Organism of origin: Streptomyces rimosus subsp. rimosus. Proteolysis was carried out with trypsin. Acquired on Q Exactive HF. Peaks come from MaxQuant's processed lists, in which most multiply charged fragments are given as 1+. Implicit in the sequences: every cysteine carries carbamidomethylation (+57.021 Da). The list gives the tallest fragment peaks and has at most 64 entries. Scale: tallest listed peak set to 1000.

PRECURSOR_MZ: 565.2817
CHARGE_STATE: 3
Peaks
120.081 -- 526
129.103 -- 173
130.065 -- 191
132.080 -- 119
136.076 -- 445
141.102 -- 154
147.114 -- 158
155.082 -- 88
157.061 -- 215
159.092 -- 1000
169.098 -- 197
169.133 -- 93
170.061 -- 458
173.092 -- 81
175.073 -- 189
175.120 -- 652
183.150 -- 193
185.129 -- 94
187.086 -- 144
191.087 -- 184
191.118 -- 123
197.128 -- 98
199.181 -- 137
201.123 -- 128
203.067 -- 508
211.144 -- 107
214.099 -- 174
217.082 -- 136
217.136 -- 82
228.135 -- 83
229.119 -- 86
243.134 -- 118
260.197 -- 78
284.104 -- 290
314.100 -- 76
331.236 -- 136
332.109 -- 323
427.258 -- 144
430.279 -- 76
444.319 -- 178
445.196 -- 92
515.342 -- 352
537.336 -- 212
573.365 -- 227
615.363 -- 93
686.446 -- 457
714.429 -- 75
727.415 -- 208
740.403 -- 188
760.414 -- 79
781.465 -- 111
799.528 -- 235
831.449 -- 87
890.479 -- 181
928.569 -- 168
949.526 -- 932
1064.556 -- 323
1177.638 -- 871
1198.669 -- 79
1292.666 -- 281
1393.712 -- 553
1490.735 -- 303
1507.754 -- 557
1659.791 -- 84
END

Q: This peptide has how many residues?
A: Length: 14 residues.

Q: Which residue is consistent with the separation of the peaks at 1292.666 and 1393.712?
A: The gap amounts to 101.046; the matching residue is threonine (T) at residue mass 101.048.

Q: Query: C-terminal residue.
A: It is arginine (R).

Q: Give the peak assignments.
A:
175.120 → y1
515.342 → y4
949.526 → y8
1064.556 → y9
1177.638 → y10
1292.666 → y11
1393.712 → y12
1507.754 → y13
760.414 → y6-NH3
831.449 → y7-NH3
1490.735 → y13-NH3
284.104 → b2-NH3
155.082 → internal TA-H2O
173.092 → internal TA
185.129 → internal AL
201.123 → internal DL-CO
217.082 → internal TD
229.119 → internal DL
445.196 → internal TDLD
120.081 → Imm-F
159.092 → Imm-W

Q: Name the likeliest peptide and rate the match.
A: WNTDLDTAFDALRR - 99%

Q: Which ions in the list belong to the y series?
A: y1, y4, y8, y9, y10, y11, y12 and y13.

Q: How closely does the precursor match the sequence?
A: The theoretical m/z is 565.2813, which gives an error of +0.8 ppm.

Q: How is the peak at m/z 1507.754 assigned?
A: m/z 1507.754 = y13; the last 13 residues (NTDLDTAFDALRR), charge 1+.

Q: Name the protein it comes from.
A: ANTAR domain protein (SRIMR7_02745, A0ABY3YSZ8), residues 200 to 213.